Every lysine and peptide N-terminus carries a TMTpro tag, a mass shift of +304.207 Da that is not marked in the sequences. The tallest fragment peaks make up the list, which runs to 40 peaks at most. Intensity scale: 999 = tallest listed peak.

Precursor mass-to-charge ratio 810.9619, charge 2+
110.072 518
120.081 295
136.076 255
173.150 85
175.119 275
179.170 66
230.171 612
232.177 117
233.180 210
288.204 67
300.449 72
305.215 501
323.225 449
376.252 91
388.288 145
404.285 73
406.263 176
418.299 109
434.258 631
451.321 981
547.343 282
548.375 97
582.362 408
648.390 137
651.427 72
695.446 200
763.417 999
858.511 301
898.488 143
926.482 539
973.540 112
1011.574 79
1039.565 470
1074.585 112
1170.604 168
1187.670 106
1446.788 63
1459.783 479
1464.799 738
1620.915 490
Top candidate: ELTDYLMK (very strong)
Chemical formula: C61[13C]14H123N11[15N]4O21S; Theoretical neutral mass: 1619.9090 Da; Precursor error: +0.2 ppm; Matched intensity: 60%; Neutral mass: 1619.909 Da
Marked peaks:
451.321 → y1
582.362 → y2
695.446 → y3
858.511 → y4
973.540 → y5
1074.585 → y6
1187.670 → y7
434.258 → b1
547.343 → b2
648.390 → b3
763.417 → b4
926.482 → b5
1039.565 → b6
1170.604 → b7
406.263 → a1
898.488 → a5
1011.574 → a6
1620.915 → prec
136.076 → imm(Y)
305.215 → cleaved tag

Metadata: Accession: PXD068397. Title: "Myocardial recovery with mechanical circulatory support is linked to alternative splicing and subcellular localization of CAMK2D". The sample was prepared from Homo sapiens. The study seeks molecular signatures of myocardial recovery (reverse remodeling) after left ventricular assist device support in heart failure. Paired pre- and post-LVAD myocardial samples from responders and non-responders, plus non-failing control hearts, were profiled by RNA-seq and TMT proteomics and phosphoproteomics, with follow-up in rodent cardiomyocytes and engineered heart tissues. Digested with trypsin. Acquired on Q Exactive HF-X. Multiply charged fragments may be listed at their singly charged m/z, since the data were charge-deconvoluted.